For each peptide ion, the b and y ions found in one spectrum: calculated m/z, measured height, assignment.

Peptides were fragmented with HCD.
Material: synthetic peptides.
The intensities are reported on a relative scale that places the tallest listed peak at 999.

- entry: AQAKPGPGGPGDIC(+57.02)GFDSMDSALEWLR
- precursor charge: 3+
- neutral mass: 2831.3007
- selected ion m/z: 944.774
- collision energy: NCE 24
n	Ion m/z	height	Annotation
1	175.119	483	y1
2	200.103	848	b2
3	271.140	899	b3
4	288.203	358	y2
5	399.235	400	b4
6	474.282	692	y3
7	517.257	373	b12 2+
8	553.309	114	b6
9	573.799	177	b13 2+
10	603.325	551	y4
11	653.814	325	b14 2+
12	682.325	124	b15 2+
13	707.383	155	b8
14	716.409	542	y5
15	755.859	236	b16 2+
16	764.405	196	b9
17	787.446	312	y6
18	813.372	426	b17 2+
19	843.866	248	y14 2+
20	856.888	224	b18 2+
21	874.478	684	y7
22	918.479	110	b11
23	979.922	142	b20 2+
24	989.505	999	y8
25	1033.506	396	b12
26	1120.546	435	y9
27	1146.590	512	b13
28	1207.578	584	y10
29	1217.544	436	y23 2+
30	1306.621	133	b14
31	1322.604	634	y11
32	1469.673	133	y12
33	1526.694	310	y13
34	1686.725	129	y14

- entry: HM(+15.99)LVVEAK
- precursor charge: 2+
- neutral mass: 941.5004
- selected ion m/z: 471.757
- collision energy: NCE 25
n	Ion m/z	height	Annotation
1	147.113	327	y1
2	218.150	999	y2
3	285.102	318	b2
4	298.665	10	b5 2+
5	347.193	84	y3
6	398.186	55	b3
7	403.228	18	y7 2+
8	446.261	88	y4
9	497.254	176	b4
10	545.329	54	y5
11	596.323	145	b5
12	658.413	405	y6
13	725.365	696	b6
14	796.402	169	b7
15	805.449	403	y7

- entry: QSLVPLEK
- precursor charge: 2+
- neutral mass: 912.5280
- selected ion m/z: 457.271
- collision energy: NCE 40
n	Ion m/z	height	Annotation
1	147.113	338	y1
2	216.098	67	b2
3	243.650	31	y4 2+
4	276.155	423	y2
5	329.182	54	b3
6	389.239	181	y3
7	428.250	21	b4
8	486.292	999	y4
9	585.361	97	y5
10	698.445	18	y6

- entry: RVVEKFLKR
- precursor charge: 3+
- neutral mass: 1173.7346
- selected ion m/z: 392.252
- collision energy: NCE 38
n	Ion m/z	height	Annotation
1	175.119	909	y1
2	208.653	28	y3 2+
3	256.177	332	b2
4	282.187	86	y4 2+
5	303.214	468	y2
6	346.234	14	y5 2+
7	355.245	464	b3
8	380.229	74	b6 2+
9	416.298	999	y3
10	484.288	604	b4
11	500.819	13	b8 2+
12	563.366	942	y4
13	612.383	441	b5
14	691.461	124	y5
15	759.451	22	b6
16	820.504	44	y6